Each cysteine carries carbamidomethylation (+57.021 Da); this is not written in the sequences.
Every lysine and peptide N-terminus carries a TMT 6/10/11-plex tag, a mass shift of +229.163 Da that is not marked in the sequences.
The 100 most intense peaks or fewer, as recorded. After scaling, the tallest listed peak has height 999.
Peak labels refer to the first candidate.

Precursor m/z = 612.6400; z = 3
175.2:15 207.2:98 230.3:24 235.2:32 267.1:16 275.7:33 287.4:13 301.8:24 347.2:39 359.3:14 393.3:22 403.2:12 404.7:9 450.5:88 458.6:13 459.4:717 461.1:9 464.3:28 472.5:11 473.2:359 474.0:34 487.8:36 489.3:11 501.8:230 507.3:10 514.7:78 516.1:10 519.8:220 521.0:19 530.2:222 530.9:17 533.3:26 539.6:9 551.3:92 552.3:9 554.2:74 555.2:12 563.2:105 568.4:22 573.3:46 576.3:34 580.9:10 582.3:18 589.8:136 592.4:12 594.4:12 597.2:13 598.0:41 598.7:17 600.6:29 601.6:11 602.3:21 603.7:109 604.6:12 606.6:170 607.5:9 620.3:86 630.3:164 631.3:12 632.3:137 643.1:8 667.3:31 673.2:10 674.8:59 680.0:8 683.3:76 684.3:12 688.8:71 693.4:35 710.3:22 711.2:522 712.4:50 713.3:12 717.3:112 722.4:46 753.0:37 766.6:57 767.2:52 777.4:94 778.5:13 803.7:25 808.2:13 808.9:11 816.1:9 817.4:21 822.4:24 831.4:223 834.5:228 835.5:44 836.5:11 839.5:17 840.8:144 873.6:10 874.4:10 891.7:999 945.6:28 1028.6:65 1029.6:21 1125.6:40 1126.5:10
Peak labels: 573.3 [y5], 630.3 [y6], 777.4 [y7], 834.5 [y8], 1028.6 [y10], 514.7 [y10++], 1125.6 [y11], 563.2 [y11++], 722.4 [y14++], 393.3 [b1], 551.3 [b3], 711.2 [b4], 945.6 [b6], 473.2 [b6++], 501.8 [b7++], 530.2 [b8++], 603.7 [b9++], 632.3 [b10++], 688.8 [b11++], 717.3 [b12++], 831.4 [b14++], 817.4 [y8-NH3], 533.3 [b3-H2O], 693.4 [b4-H2O], 822.4 [b14-H2O++], 606.6 [p-H2O+++], 552.3 [b3 M+1], 631.3 [y6 M+1], 712.4 [b4 M+1], 778.5 [y7 M+1], 835.5 [y8 M+1], 1029.6 [y10 M+1], 1126.5 [y11 M+1]
Match: YGTCPHGGFGLGVER (confidence 99%)
Calculated mass: 1834.8987 Da
Precursor error: -0.3 ppm
Intensity explained: 48%
Cleavages seen: 12 of 14
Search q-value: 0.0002
Protein: asparagine--tRNA ligase (PAPYR_7293, A0ABQ8UDE5)
Location: 500-514
Protein's organism: Paratrimastix pyriformis
Order not fixed by the main ion series: G2-T3, V13-E14

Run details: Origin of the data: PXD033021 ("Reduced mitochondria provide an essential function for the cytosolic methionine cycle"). The sample material stems from Paratrimastix pyriformis. Sample conditions: material: cells; tmt channels: differential centrifugation subcellular fractions (LOPIT). The sample was digested using trypsin. Instrument: Orbitrap Fusion (fragmentation by CID). The fragment scans are low resolution (about ±0.5 m/z).